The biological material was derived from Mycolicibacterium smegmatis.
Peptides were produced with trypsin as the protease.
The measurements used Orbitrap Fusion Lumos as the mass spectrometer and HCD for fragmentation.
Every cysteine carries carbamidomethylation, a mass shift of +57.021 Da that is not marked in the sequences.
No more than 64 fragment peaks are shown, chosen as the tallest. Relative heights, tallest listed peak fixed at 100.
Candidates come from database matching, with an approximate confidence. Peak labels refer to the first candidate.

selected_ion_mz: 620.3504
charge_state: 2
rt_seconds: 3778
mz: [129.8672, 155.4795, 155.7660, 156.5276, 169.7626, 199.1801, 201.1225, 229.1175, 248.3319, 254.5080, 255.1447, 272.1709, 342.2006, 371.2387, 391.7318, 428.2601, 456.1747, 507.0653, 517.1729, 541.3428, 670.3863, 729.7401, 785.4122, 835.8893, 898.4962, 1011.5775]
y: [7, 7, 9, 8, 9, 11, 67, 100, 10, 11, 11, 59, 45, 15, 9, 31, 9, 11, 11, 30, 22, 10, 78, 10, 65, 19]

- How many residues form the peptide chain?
  Peptide length = 11 residues.

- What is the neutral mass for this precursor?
  The neutral mass is 1238.686 Da, from (m/z − 1.00728) × 2.

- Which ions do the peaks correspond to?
  y(2) = 272.17; y(3) = 371.24; y(4) = 428.26; y(5) = 541.34; y(6) = 670.39; y(7) = 785.41; y(8) = 898.50; y(9) = 1011.58; b(2) = 229.12; b(3) = 342.20; y(2)-NH3 = 255.14; a(2) = 201.12

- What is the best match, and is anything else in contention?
  DLLLDELGVPR
ID confidence: firm